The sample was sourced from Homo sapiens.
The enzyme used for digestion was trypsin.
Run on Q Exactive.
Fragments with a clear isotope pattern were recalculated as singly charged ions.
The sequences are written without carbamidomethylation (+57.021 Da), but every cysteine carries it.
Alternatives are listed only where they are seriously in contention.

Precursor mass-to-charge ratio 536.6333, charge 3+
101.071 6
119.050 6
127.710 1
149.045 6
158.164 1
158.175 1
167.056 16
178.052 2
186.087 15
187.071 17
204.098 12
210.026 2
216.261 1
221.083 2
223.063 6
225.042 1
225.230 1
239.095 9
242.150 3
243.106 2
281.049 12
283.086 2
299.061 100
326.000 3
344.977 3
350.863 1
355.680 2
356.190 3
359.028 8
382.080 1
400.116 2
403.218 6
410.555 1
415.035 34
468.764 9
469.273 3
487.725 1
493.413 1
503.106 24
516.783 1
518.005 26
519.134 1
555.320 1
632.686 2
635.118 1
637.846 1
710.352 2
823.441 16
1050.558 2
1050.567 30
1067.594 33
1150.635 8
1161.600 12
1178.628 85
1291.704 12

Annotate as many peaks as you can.
- imm(Q), 101.071
- y2-H2O, 186.087
- y2-NH3, 187.071
- y2, 204.098
- b6(2+), 355.680
- int. LNQ, 356.190
- b7-H2O(2+), 403.218
- b8(2+), 468.764
- int. LLNQ, 469.273
- b9-H2O(2+), 516.783
- b11-NH3(2+), 637.846
- b6, 710.352
- b7, 823.441
- b9, 1050.567
- a10, 1150.635
- b10-NH3, 1161.600
- b10, 1178.628
- b11, 1291.704

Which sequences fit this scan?
RDSHLTLLNQLLQG (prob. 99%)

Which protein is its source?
Large ribosomal subunit protein bL17m (MRPL17, Q9NRX2), residues 138 to 151.

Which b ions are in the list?
b6, b7, b8, b9, b10 and b11.